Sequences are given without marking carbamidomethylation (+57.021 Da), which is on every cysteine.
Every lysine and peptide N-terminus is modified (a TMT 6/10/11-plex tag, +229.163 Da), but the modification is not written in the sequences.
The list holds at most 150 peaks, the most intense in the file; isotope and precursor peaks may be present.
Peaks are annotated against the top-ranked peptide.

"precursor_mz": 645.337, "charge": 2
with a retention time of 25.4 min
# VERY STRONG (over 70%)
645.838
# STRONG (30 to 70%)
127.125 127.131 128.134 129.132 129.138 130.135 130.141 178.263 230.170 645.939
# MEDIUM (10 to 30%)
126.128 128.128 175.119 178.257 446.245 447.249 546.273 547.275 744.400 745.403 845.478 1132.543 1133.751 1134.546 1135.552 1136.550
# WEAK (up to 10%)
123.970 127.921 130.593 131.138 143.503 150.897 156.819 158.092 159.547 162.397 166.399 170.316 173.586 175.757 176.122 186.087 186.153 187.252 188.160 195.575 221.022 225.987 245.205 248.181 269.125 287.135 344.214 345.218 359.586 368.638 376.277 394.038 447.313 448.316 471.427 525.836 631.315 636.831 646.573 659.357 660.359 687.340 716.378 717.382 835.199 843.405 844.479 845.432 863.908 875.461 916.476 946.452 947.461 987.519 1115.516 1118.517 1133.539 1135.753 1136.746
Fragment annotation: reporter (126.128); reporter (127.125); reporter (127.131); reporter (128.128); reporter (128.134); reporter (129.132); reporter (129.138); reporter (130.135); reporter (130.141); reporter (131.138); y1-NH3 (158.092); y1 (175.119); y1 iso1 (176.122); intact tag (230.170); y2-NH3 (287.135); b1 (344.214); b1 iso1 (345.218); b3 (546.273); b3 iso1 (547.275); y6 (631.315); b4 (659.357); b5 (716.378); y7 (744.400); y9 (946.452)
First choice: NSDIGQAAER
Match probability: 99%
PTMs: only the fixed ones; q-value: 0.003; Precursor neutral mass: 1288.659 Da

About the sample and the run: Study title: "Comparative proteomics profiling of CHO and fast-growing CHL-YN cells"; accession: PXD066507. The sample was obtained from Cricetulus griseus. The study compares the proteomes of antibody-producing Chinese hamster lung (CHL-YN) cells, antibody-producing CHO-K1 cells and Chinese hamster lung tissue. The aim is to find which features of the fast-growing CHL-YN host come from the tissue and which are unique to the cell line. Biological triplicates of each group were TMT10plex-labelled, pooled and fractionated into 24 fractions, so each run holds all groups. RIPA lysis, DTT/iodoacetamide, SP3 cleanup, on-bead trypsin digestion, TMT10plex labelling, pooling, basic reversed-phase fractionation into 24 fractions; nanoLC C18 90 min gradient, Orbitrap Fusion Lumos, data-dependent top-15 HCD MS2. Recorded for this sample: tmt channels: CHO-K1-IgG cells, CHL-YN-IgG cells, lung tissue (triplicates); fraction: 23. Digestion of the proteins employed trypsin. MS/MS on Orbitrap Fusion Lumos, fragmentation by HCD.